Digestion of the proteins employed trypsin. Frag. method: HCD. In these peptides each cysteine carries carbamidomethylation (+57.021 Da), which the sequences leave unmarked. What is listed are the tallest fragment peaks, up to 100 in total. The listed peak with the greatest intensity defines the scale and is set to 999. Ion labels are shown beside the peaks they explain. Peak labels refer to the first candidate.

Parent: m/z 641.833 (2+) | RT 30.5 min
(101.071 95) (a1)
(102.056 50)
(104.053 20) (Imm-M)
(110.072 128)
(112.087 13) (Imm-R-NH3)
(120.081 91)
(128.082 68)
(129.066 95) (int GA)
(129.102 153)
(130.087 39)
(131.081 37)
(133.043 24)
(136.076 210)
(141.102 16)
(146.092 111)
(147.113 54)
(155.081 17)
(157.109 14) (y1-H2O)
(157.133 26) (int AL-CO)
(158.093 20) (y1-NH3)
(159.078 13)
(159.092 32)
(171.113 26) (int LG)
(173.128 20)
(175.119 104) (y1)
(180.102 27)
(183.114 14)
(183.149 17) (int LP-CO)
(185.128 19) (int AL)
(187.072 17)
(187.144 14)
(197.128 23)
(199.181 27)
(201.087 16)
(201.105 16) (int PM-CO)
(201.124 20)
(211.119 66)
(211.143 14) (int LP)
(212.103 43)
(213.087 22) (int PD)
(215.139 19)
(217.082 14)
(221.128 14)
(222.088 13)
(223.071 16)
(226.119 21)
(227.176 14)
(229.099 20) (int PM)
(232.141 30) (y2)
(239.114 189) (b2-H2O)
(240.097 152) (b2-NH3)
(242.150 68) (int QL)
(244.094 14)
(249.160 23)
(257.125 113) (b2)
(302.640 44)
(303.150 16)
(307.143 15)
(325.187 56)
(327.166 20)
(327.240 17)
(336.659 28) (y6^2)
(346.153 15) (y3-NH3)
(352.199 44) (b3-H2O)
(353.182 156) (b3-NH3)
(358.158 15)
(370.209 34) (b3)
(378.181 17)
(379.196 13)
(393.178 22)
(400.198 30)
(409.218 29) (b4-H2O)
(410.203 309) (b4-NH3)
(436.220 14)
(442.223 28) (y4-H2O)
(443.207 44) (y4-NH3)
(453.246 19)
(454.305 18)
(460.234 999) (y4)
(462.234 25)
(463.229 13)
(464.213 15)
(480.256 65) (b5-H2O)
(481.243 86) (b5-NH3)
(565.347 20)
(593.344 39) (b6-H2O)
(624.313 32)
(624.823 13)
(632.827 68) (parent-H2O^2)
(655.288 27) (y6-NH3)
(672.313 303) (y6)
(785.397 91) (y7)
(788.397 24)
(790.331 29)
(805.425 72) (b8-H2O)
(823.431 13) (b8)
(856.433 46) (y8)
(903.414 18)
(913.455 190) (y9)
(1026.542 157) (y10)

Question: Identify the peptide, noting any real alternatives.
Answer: QQLGALPDPMGR (0.99)

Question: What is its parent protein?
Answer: Cathepsin B-like cysteine proteinase (EmCBP1, E9RH13), residues 70 to 81.